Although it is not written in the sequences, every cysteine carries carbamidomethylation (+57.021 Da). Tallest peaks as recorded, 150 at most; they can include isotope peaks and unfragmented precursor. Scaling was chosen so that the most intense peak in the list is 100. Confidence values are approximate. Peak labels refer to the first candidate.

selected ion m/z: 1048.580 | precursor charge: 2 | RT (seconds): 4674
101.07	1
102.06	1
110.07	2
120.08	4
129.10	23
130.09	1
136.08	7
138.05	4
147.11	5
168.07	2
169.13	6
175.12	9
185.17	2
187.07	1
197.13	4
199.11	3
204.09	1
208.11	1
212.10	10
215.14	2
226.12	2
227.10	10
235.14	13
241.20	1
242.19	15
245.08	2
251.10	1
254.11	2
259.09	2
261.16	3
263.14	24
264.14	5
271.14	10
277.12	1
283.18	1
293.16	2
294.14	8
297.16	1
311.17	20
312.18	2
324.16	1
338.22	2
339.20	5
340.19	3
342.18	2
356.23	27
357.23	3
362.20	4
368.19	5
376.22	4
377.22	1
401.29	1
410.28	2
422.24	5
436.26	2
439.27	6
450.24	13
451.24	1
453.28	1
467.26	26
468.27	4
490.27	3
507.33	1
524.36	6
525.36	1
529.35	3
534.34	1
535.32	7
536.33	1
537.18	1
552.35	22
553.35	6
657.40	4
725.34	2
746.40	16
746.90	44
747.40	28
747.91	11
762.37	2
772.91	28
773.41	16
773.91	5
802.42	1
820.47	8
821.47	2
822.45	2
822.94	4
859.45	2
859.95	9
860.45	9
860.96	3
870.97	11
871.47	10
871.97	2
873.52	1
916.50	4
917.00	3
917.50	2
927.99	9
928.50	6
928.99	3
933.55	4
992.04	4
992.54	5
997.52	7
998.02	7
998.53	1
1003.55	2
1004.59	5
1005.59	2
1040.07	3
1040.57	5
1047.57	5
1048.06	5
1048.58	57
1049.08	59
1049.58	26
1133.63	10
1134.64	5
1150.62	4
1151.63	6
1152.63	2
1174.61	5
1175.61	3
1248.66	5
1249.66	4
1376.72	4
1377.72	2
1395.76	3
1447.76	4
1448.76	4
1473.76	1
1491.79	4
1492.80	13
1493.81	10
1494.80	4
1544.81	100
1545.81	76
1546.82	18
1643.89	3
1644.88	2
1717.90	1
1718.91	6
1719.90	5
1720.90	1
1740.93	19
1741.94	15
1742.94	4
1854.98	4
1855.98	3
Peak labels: 175.12 -> y1 +R; 401.29 -> y3 +LL; 529.35 -> y4 +Q; 657.40 -> y5 +Q; 820.47 -> y6 +Y; 933.55 -> y7 +L; 1004.59 -> y8 +A; 1133.63 -> y9 +E; 1248.66 -> y10 +D; 1376.72 -> y11 +Q; 1447.76 -> y12 +A; 1544.81 -> y13 +P; 772.91 -> y13^2; 1643.89 -> y14 +V; 822.45 -> y14^2; 1740.93 -> y15 +P; 870.97 -> y15^2; 1854.98 -> y16 +N; 927.99 -> y16^2; 992.04 -> y17^2 +K; 242.19 -> b2 +IK; 356.23 -> b3 +N; 453.28 -> b4 +P; 552.35 -> b5 +V; 338.22 -> b3-H2O; 339.20 -> b3-NH3; 436.26 -> b4-NH3; 534.34 -> b5-H2O; 535.32 -> b5-NH3; 524.36 -> a5; 1040.07 -> parent-NH3^2; 1048.58 -> parent^2; 169.13 -> int PV-CO; 197.13 -> int PV; 212.10 -> int NP; 245.08 -> int DE; 297.16 -> int PAQ; 311.17 -> int NPV; 439.27 -> int KNPV; 101.07 -> immonium Q; 102.06 -> immonium E; 136.08 -> immonium Y; 312.18 -> int NPV iso1; 357.23 -> b3 iso1; 525.36 -> a5 iso1; 536.33 -> b5-NH3 iso1; 553.35 -> b5 iso1; 773.41 -> y13^2 iso1; 773.91 -> y13^2 iso2; 821.47 -> y6 iso1; 871.47 -> y15^2 iso1; 871.97 -> y15^2 iso2; 928.50 -> y16^2 iso1; 928.99 -> y16^2 iso2; 992.54 -> y17^2 iso1; 1005.59 -> y8 iso1; 1040.57 -> parent-NH3^2 iso1; 1049.08 -> parent^2 iso1; 1049.58 -> parent^2 iso2; 1134.64 -> y9 iso1; 1249.66 -> y10 iso1; 1377.72 -> y11 iso1; 1448.76 -> y12 iso1; 1545.81 -> y13 iso1; 1546.82 -> y13 iso2; 1644.88 -> y14 iso1; 1741.94 -> y15 iso1; 1742.94 -> y15 iso2; 1855.98 -> y16 iso1
Top candidate: IKNPVPAQDEALYQQLLR 99%
Monoisotopic mass: 2095.1426 Da
Share of listed intensity explained: 62%
Bond coverage: 16 of 17
From protein: Chloride intracellular channel protein 3 (CLIC3, O95833)
Species: Homo sapiens

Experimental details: The sample was taken from Homo sapiens. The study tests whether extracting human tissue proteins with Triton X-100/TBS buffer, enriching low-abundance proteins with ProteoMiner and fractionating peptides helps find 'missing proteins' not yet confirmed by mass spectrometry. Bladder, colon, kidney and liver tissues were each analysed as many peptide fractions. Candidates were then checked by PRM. The sample: material: bladder tissue; method: LC-MS/MS, Q Exactive HF. Frag. method: HCD.